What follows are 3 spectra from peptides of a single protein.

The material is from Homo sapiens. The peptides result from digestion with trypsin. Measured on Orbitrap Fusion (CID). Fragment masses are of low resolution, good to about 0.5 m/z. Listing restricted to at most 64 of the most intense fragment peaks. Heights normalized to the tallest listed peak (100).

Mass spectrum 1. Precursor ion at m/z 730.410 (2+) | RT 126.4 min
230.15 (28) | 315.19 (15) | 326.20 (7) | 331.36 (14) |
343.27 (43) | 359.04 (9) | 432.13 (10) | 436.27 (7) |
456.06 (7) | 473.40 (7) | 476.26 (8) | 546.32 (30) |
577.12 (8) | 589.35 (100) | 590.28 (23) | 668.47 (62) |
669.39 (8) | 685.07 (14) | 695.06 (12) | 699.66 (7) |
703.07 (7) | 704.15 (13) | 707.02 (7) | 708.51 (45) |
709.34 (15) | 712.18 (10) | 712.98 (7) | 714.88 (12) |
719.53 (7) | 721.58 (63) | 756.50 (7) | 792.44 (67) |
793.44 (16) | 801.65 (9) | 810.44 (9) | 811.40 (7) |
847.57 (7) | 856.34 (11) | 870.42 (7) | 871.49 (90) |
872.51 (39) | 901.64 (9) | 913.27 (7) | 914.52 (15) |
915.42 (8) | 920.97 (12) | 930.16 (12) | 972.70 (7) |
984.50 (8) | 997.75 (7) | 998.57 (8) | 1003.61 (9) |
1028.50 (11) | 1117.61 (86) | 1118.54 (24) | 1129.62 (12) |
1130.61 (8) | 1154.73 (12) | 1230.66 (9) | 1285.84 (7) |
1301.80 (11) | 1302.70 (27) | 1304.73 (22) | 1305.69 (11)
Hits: {"(tmt)-TTNPLDLAVMR": "99%"}
Peak annotations:
230.15 (28) <unassigned> | 315.19 (15) <unassigned> | 326.20 (7) <unassigned> | 331.36 (14) <b1> |
343.27 (43) <unassigned> | 359.04 (9) <unassigned> | 432.13 (10) <b2> | 436.27 (7) <unassigned> |
456.06 (7) <unassigned> | 473.40 (7) <unassigned> | 476.26 (8) <y4> | 546.32 (30) <b3> |
577.12 (8) <unassigned> | 589.35 (100) <y5> | 590.28 (23) <y5 isotope> | 668.47 (62) <unassigned> |
669.39 (8) <unassigned> | 685.07 (14) <unassigned> | 695.06 (12) <unassigned> | 699.66 (7) <unassigned> |
703.07 (7) <unassigned> | 704.15 (13) <unassigned> | 707.02 (7) <unassigned> | 708.51 (45) <unassigned> |
709.34 (15) <unassigned> | 712.18 (10) <unassigned> | 712.98 (7) <unassigned> | 714.88 (12) <unassigned> |
719.53 (7) <unassigned> | 721.58 (63) <p-H2O++> | 756.50 (7) <b5> | 792.44 (67) <unassigned> |
793.44 (16) <unassigned> | 801.65 (9) <unassigned> | 810.44 (9) <unassigned> | 811.40 (7) <unassigned> |
847.57 (7) <unassigned> | 856.34 (11) <unassigned> | 870.42 (7) <unassigned> | 871.49 (90) <b6> |
872.51 (39) <b6 isotope> | 901.64 (9) <unassigned> | 913.27 (7) <unassigned> | 914.52 (15) <y8> |
915.42 (8) <y8 isotope> | 920.97 (12) <unassigned> | 930.16 (12) <unassigned> | 972.70 (7) <unassigned> |
984.50 (8) <b7> | 997.75 (7) <unassigned> | 998.57 (8) <unassigned> | 1003.61 (9) <unassigned> |
1028.50 (11) <y9> | 1117.61 (86) <unassigned> | 1118.54 (24) <unassigned> | 1129.62 (12) <y10> |
1130.61 (8) <y10 isotope> | 1154.73 (12) <b9> | 1230.66 (9) <unassigned> | 1285.84 (7) <b10> |
1301.80 (11) <unassigned> | 1302.70 (27) <unassigned> | 1304.73 (22) <unassigned> | 1305.69 (11) <unassigned>

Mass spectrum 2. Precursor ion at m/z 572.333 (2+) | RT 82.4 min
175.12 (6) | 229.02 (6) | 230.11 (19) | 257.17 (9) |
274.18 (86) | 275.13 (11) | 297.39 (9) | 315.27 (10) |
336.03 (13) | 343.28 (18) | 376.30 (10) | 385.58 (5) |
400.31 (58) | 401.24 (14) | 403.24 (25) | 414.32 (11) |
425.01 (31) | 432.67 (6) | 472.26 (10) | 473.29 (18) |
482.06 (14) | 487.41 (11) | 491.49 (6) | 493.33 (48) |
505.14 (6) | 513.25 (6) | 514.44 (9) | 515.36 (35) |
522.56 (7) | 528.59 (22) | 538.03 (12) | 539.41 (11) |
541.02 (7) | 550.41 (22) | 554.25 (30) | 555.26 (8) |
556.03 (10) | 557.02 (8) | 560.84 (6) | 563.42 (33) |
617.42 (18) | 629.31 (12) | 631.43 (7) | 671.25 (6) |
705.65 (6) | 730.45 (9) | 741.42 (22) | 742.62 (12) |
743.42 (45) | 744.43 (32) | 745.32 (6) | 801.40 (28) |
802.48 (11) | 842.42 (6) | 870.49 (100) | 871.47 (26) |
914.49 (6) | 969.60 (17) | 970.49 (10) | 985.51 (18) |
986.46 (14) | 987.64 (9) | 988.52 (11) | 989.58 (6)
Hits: {"(tmt)-IATPEEVR": "98%"}
Peak annotations:
175.12 (6) <y1> | 229.02 (6) <unassigned> | 230.11 (19) <unassigned> | 257.17 (9) <y2-NH3> |
274.18 (86) <y2> | 275.13 (11) <unassigned> | 297.39 (9) <unassigned> | 315.27 (10) <a1> |
336.03 (13) <unassigned> | 343.28 (18) <b1> | 376.30 (10) <unassigned> | 385.58 (5) <unassigned> |
400.31 (58) <unassigned> | 401.24 (14) <unassigned> | 403.24 (25) <y3> | 414.32 (11) <b2> |
425.01 (31) <unassigned> | 432.67 (6) <unassigned> | 472.26 (10) <unassigned> | 473.29 (18) <unassigned> |
482.06 (14) <unassigned> | 487.41 (11) <a3> | 491.49 (6) <unassigned> | 493.33 (48) <unassigned> |
505.14 (6) <unassigned> | 513.25 (6) <unassigned> | 514.44 (9) <unassigned> | 515.36 (35) <b3> |
522.56 (7) <unassigned> | 528.59 (22) <unassigned> | 538.03 (12) <unassigned> | 539.41 (11) <unassigned> |
541.02 (7) <unassigned> | 550.41 (22) <unassigned> | 554.25 (30) <unassigned> | 555.26 (8) <unassigned> |
556.03 (10) <unassigned> | 557.02 (8) <unassigned> | 560.84 (6) <unassigned> | 563.42 (33) <p-H2O++> |
617.42 (18) <unassigned> | 629.31 (12) <y5> | 631.43 (7) <unassigned> | 671.25 (6) <unassigned> |
705.65 (6) <unassigned> | 730.45 (9) <y6> | 741.42 (22) <b5> | 742.62 (12) <b5 isotope> |
743.42 (45) <unassigned> | 744.43 (32) <unassigned> | 745.32 (6) <unassigned> | 801.40 (28) <y7> |
802.48 (11) <y7 isotope> | 842.42 (6) <a6> | 870.49 (100) <b6> | 871.47 (26) <b6 isotope> |
914.49 (6) <unassigned> | 969.60 (17) <b7> | 970.49 (10) <b7 isotope> | 985.51 (18) <unassigned> |
986.46 (14) <unassigned> | 987.64 (9) <unassigned> | 988.52 (11) <unassigned> | 989.58 (6) <unassigned>

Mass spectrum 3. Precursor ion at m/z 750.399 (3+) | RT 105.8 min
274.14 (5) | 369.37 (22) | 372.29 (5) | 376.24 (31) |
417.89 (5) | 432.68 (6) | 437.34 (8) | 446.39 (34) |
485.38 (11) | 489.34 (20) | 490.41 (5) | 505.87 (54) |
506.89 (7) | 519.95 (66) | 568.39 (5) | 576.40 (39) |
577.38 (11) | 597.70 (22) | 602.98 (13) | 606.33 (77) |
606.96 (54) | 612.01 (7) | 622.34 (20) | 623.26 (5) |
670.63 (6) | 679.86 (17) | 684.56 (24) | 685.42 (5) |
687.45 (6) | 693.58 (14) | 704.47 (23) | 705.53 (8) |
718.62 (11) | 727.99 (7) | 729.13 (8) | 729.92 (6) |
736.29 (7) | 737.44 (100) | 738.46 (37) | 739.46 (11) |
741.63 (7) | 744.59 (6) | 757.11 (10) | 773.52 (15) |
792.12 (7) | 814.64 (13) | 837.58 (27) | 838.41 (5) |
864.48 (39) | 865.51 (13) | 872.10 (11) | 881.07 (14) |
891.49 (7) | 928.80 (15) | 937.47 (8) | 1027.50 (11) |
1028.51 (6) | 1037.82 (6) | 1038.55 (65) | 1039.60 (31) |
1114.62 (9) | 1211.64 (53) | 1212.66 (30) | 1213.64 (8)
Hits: {"(tmt)-AALHDPGFPSYC(cam)QSLK(tmt)": "99%"}
Peak annotations:
274.14 (5) <unassigned> | 369.37 (22) <b5++> | 372.29 (5) <b2> | 376.24 (31) <y1> |
417.89 (5) <b6++> | 432.68 (6) <y5++> | 437.34 (8) <unassigned> | 446.39 (34) <b7++> |
485.38 (11) <b3> | 489.34 (20) <y2> | 490.41 (5) <y2 isotope> | 505.87 (54) <unassigned> |
506.89 (7) <unassigned> | 519.95 (66) <b8++> | 568.39 (5) <b9++> | 576.40 (39) <y3> |
577.38 (11) <y3 isotope> | 597.70 (22) <unassigned> | 602.98 (13) <b10-H2O++> | 606.33 (77) <y8++> |
606.96 (54) <unassigned> | 612.01 (7) <b10++> | 622.34 (20) <b4> | 623.26 (5) <b4 isotope> |
670.63 (6) <unassigned> | 679.86 (17) <y9++> | 684.56 (24) <b11-H2O++> | 685.42 (5) <unassigned> |
687.45 (6) <y4-NH3> | 693.58 (14) <b11++> | 704.47 (23) <y4> | 705.53 (8) <y4 isotope> |
718.62 (11) <unassigned> | 727.99 (7) <unassigned> | 729.13 (8) <unassigned> | 729.92 (6) <unassigned> |
736.29 (7) <unassigned> | 737.44 (100) <b5> | 738.46 (37) <b5 isotope> | 739.46 (11) <unassigned> |
741.63 (7) <unassigned> | 744.59 (6) <p-H2O+++> | 757.11 (10) <y11++> | 773.52 (15) <b12++> |
792.12 (7) <unassigned> | 814.64 (13) <y12++> | 837.58 (27) <b13++> | 838.41 (5) <unassigned> |
864.48 (39) <y5> | 865.51 (13) <y5 isotope> | 872.10 (11) <b14-H2O++> | 881.07 (14) <b14++> |
891.49 (7) <b7> | 928.80 (15) <unassigned> | 937.47 (8) <b15++> | 1027.50 (11) <y6> |
1028.51 (6) <y6 isotope> | 1037.82 (6) <unassigned> | 1038.55 (65) <b8> | 1039.60 (31) <b8 isotope> |
1114.62 (9) <y7> | 1211.64 (53) <y8> | 1212.66 (30) <y8 isotope> | 1213.64 (8) <unassigned>

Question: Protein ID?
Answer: Bromodomain adjacent to zinc finger domain protein 2A (BAZ2A, Q9UIF9).